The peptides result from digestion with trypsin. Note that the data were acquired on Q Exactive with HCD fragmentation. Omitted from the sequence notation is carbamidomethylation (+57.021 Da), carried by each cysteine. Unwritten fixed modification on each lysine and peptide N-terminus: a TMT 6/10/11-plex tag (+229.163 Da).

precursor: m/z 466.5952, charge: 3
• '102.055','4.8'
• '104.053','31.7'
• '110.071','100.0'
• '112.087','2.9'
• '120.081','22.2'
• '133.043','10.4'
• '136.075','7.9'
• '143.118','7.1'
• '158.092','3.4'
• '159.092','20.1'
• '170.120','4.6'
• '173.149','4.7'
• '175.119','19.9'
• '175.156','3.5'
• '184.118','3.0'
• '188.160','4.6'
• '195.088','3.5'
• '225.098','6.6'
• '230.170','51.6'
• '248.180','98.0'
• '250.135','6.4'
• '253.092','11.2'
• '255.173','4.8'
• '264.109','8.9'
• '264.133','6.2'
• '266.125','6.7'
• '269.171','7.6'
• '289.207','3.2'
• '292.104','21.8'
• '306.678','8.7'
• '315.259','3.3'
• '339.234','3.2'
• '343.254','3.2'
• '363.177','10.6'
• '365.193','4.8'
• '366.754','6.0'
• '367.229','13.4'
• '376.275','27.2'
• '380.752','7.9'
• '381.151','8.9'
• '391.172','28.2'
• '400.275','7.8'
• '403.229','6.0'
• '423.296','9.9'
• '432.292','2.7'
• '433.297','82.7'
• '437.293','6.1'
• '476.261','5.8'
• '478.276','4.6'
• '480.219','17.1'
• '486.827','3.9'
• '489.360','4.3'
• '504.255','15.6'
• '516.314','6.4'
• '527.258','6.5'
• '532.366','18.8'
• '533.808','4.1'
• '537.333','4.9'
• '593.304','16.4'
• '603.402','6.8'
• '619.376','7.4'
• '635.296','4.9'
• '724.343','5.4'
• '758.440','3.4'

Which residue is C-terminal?
Residue: arginine (R).

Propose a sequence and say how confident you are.
HCLELLLDR
Certainty: secure, 98%

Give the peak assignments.
y1 175.119 | y3 403.229 | y4 516.314 | y6 758.440 | b1 367.229 | b1^2 184.118 | b2 527.258 | b2^2 264.133 | y1-NH3 158.092 | a1 339.234 | immonium E 102.055 | immonium H 110.071 | immonium R-NH3 112.087 | immonium C(cam) 133.043 | intact tag 230.170

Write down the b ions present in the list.
b1 and b2.

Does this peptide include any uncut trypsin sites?
None present.

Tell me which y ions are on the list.
y1, y3, y4 and y6.

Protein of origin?
Ankyrin repeat domain 44 (ANKRD44, A0A669C9J6), residues 556 to 564.